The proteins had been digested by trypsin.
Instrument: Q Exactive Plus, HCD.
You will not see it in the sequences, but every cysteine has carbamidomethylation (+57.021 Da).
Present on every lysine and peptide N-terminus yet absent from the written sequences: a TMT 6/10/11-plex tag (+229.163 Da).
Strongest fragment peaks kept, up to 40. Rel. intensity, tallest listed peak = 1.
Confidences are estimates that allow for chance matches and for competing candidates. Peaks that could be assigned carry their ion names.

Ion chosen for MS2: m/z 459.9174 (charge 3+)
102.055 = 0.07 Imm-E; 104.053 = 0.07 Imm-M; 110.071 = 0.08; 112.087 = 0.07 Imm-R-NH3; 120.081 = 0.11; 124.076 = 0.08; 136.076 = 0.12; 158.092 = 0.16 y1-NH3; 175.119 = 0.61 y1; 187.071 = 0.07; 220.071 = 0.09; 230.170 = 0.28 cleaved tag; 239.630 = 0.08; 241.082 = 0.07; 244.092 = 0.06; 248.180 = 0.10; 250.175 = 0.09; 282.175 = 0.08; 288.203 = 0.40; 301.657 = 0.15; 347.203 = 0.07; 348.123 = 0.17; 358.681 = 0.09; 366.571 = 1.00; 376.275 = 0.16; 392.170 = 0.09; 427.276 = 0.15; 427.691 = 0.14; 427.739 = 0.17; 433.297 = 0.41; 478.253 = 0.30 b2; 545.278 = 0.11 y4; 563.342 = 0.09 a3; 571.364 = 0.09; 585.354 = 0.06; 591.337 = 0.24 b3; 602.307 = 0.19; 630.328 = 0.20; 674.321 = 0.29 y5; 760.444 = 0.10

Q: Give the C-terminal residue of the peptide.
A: R (arginine).

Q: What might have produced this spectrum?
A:
- TM[+15.9949]IIEQNQR	99%

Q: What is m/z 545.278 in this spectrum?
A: That's y4 at m/z 545.278, in other words the last 4 residues (QNQR), charge 1+.

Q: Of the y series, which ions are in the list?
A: y1, y4 and y5.

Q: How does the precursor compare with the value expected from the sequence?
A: The mass error is +1.4 ppm, as the calculated m/z is 459.9168.

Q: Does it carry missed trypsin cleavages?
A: No missed sites.